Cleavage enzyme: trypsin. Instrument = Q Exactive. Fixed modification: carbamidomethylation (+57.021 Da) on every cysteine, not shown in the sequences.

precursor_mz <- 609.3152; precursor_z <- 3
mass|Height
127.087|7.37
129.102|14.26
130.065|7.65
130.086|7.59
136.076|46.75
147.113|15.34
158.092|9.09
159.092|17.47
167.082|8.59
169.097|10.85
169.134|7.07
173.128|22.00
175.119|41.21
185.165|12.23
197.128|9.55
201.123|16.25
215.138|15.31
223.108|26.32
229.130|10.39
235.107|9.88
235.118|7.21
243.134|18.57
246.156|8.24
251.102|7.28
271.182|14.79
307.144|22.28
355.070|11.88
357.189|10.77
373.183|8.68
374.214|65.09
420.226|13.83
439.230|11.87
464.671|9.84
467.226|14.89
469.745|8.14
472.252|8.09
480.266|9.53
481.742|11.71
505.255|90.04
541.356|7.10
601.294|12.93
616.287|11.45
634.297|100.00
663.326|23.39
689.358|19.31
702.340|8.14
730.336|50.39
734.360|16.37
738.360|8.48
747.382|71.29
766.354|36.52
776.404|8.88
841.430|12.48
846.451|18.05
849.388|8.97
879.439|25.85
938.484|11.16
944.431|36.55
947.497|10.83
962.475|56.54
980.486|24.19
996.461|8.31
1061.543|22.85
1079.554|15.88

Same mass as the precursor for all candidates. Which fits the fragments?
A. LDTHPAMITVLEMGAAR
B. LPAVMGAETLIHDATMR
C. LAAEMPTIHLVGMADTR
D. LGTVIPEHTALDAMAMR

Result: A, LDTHPAMITVLEMGAAR. The b and y ions that match come to 13 for A, 2 for B, 1 for C and 1 for D.

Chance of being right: 98%
Fragment assignments: 175.119 y1; 246.156 y2; 374.214 y4; 505.255 y5; 634.297 y6; 747.382 y7; 846.451 y8; 947.497 y9; 467.226 b4; 766.354 b7; 879.439 b8; 980.486 b9; 1079.554 b10; 158.092 y1-NH3; 229.130 y2-NH3; 357.189 y4-NH3; 616.287 y6-H2O; 962.475 b9-H2O; 481.742 b9-H2O^2; 1061.543 b10-H2O; 201.123 a2; 439.230 a4; 738.360 a7; 169.097 internal-PA; 197.128 internal-IT-H2O; 215.138 internal-IT; 235.118 internal-HP; 243.134 internal-LE